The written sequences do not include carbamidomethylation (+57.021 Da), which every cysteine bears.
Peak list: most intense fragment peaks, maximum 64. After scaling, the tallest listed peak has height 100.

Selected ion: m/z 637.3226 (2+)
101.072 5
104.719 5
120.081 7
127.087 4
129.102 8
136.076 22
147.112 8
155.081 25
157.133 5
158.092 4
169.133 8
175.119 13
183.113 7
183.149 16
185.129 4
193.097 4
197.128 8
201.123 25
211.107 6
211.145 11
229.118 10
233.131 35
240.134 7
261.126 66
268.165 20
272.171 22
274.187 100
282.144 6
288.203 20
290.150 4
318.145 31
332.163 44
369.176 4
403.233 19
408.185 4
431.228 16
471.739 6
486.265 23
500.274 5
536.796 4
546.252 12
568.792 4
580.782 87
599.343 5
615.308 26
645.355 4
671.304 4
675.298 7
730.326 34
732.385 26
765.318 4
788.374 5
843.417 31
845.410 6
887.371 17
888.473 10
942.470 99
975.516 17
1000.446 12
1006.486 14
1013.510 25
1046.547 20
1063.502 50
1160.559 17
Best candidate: IPGYLDEPDVR [almost certain, 99%]
Modifications: none; Chemical formula: C57H88N14O19; Mass error: -3.4 ppm; Observed mass: 1272.631 Da; Order not fixed by the main ion series: L5-D6, P8-D9
Explained peaks:
y1 175.119
y2 274.187
y4 486.265
y5 615.308
y7 843.417
y8 1006.486
y9 1063.502
y10 1160.559
y10++ 580.782
b2 211.145
b3 268.165
b4 431.228
b7 788.374
y1-NH3 158.092
a2 183.149
a4 403.233
internal PG-CO 127.087
internal PG 155.081
internal PGY 318.145
internal PGYLD 546.252
internal PGYLDE 675.298
Y immonium 136.076
Likely co-fragmented peptide: EVASGVSIEDIR [z=2] - b2 229.118, y2 288.203, y5 645.355, y6 732.385, y8 888.473, y10 1046.547

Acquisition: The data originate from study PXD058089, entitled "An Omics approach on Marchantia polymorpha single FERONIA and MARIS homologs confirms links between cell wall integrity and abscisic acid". Taxonomy: Marchantia polymorpha. Protease for the digest: trypsin. MS/MS on Q Exactive Plus, fragmentation by HCD.